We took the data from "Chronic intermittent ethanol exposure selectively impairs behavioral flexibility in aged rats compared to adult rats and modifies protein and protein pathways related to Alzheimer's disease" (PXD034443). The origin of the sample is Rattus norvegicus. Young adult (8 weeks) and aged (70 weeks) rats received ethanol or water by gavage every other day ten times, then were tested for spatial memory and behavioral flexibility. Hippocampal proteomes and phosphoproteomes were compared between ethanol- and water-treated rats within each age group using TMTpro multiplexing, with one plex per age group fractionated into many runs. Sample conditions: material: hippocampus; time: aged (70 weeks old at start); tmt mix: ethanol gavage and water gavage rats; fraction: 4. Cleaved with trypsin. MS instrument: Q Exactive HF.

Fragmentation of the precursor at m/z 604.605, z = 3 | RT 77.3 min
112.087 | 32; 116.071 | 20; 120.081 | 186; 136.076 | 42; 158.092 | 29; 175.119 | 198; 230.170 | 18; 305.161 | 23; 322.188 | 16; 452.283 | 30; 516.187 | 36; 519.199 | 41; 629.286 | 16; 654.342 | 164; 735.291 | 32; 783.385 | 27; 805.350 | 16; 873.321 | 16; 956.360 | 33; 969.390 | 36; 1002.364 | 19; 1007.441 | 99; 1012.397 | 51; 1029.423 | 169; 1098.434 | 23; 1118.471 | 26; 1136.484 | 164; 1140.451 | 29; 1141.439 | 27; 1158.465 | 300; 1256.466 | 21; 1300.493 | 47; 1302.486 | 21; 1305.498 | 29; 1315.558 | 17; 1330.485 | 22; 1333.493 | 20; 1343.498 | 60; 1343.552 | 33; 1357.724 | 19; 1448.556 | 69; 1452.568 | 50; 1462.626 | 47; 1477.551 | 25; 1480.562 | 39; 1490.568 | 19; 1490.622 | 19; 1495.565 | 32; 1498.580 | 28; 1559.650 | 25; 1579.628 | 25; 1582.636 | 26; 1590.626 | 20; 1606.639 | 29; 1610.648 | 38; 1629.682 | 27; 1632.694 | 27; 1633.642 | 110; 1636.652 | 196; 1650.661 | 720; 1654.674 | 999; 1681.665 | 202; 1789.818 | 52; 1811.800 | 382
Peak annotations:
mz,ion
175.119,y1 +R
322.188,y2 +F
629.286,y4 +C[Carbamidomethyl]F
1007.441,y8
1158.465,y9 +E[Cation:Na]
452.283,b1 +[TMTpro]-F
654.342,b3 +SD
1343.552,b9
1490.622,b10 +F
158.092,y1-NH3
305.161,y2-NH3
1140.451,y9-H2O
1141.439,y9-NH3
1256.466,y10-NH3
1343.498,y11-NH3
1315.558,a9
1462.626,a10
1811.800,parent
112.087,immonium R-NH3
120.081,immonium F
136.076,immonium Y
Peptide: [TMTpro]-FSDEGGYTC[Carbamidomethyl]FFR, carrying a sodium ion in place of a proton (+21.982 Da) at an undetermined site
Reliability: high, 90%
Precursor neutral mass: 1810.793 Da